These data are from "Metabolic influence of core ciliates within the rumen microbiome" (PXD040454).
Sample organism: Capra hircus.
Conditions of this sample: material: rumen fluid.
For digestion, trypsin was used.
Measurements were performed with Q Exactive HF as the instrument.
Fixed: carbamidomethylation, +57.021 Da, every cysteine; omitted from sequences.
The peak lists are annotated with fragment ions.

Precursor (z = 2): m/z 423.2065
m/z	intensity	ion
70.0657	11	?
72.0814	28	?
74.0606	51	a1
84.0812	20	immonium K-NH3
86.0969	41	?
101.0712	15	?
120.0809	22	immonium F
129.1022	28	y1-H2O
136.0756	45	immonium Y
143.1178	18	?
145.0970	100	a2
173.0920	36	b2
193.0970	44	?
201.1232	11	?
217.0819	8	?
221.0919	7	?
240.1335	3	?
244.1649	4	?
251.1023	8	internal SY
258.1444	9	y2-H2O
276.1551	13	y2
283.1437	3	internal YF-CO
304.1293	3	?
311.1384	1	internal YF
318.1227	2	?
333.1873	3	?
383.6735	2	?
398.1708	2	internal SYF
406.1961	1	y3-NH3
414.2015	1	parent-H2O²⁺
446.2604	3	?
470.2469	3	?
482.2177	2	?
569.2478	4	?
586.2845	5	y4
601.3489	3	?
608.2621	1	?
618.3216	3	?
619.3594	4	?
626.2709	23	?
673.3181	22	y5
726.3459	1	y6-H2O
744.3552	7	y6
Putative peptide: TASYFEK, probability 95%
Mods: none
Precursor error: +2.1 ppm
Bonds covered: 4 of 6
Observed mass: 844.398 Da